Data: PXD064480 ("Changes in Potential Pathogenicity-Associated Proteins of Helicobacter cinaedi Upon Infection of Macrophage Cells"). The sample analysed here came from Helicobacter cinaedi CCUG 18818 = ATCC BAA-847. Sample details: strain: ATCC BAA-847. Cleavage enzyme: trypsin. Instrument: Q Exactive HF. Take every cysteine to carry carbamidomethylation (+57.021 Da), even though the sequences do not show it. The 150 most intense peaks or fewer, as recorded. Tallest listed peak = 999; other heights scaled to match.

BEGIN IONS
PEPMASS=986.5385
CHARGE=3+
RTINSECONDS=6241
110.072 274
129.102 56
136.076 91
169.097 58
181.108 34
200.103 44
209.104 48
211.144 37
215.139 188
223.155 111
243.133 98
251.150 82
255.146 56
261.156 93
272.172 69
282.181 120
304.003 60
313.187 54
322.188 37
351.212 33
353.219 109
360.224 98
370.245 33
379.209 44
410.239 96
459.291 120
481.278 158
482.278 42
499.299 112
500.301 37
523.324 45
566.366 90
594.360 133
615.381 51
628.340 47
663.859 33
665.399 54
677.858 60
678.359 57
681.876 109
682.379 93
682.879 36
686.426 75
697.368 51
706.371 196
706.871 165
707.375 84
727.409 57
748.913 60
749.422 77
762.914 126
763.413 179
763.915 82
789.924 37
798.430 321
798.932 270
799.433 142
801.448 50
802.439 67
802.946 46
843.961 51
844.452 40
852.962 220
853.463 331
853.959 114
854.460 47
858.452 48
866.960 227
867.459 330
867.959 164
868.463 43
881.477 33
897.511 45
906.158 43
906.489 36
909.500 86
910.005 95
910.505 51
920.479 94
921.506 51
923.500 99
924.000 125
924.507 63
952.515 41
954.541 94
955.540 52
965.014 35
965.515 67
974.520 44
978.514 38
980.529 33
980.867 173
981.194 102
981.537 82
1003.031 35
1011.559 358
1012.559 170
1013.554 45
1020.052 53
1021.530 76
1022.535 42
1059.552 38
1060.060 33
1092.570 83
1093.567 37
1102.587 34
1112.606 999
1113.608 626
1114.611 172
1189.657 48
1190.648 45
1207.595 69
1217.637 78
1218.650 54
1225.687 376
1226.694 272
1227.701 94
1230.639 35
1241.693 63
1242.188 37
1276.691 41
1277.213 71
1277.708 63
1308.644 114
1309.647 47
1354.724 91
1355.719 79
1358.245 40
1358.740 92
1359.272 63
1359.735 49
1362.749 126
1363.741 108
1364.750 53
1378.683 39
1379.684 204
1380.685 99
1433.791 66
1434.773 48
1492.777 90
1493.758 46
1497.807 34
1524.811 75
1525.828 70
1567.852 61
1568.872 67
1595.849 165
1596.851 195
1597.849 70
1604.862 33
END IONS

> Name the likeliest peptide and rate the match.
EIYASSLRPSLHGLAHITGGGIVENLPR (confidence 0.98)

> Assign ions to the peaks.
110.072 = H immonium | 136.076 = Y immonium | 181.108 = int AH-28 | 209.104 = int AH | 211.144 = int LP | 215.139 = a2 | 223.155 = int LH-28 | 243.133 = b2 | 251.150 = int LH | 255.146 = y2-17 | 272.172 = y2 | 322.188 = int LAH | 379.209 = int HGLA | 499.299 = y4 | 500.301 = y4 iso1 | 628.340 = y5 | 677.858 = b12(2+) | 678.359 = b12(2+) iso1 | 681.876 = y13(2+) | 682.379 = y13(2+) iso1 | 682.879 = y13(2+) iso2 | 697.368 = b13-18(2+) | 706.371 = b13(2+) | 706.871 = b13(2+) iso1 | 707.375 = b13(2+) iso2 | 727.409 = y6 | 762.914 = b14(2+) | 763.413 = b14(2+) iso1 | 763.915 = b14(2+) iso2 | 789.924 = b15-17(2+) | 798.430 = b15(2+) | 798.932 = b15(2+) iso1 | 799.433 = b15(2+) iso2 | 802.439 = y16(2+) | 802.946 = y16(2+) iso1 | 858.452 = b16-17(2+) | 866.960 = b16(2+) | 867.459 = b16(2+) iso1 | 867.959 = b16(2+) iso2 | 868.463 = b16(2+) iso3 | 897.511 = y8 | 920.479 = b8 | 923.500 = b17(2+) | 924.000 = b17(2+) iso1 | 924.507 = b17(2+) iso2 | 954.541 = y9 | 955.540 = y9 iso1 | 965.014 = b18-18(2+) | 965.515 = b18-17(2+) | 980.529 = p-18(3+) | 980.867 = p-17(3+) | 981.194 = p-17(3+) iso1 | 981.537 = p-17(3+) iso2 | 1011.559 = y10 | 1012.559 = y10 iso1 | 1013.554 = y10 iso2 | 1059.552 = b21(2+) | 1060.060 = b21(2+) iso1 | 1112.606 = y11 | 1113.608 = y11 iso1 | 1114.611 = y11 iso2 | 1189.657 = a11 | 1217.637 = b11 | 1218.650 = b11 iso1 | 1225.687 = y12 | 1226.694 = y12 iso1 | 1227.701 = y12 iso2 | 1276.691 = y25(2+) | 1354.724 = b12 | 1355.719 = b12 iso1 | 1358.245 = y26(2+) | 1358.740 = y26(2+) iso1 | 1362.749 = y13 | 1363.741 = y13 iso1 | 1364.750 = y13 iso2 | 1433.791 = y14 | 1524.811 = b14 | 1567.852 = a15 | 1595.849 = b15 | 1596.851 = b15 iso1 | 1597.849 = b15 iso2

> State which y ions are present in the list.
y2, y4, y5, y6, y8, y9, y10, y11, y12, y13, y14, y16, y25 and y26.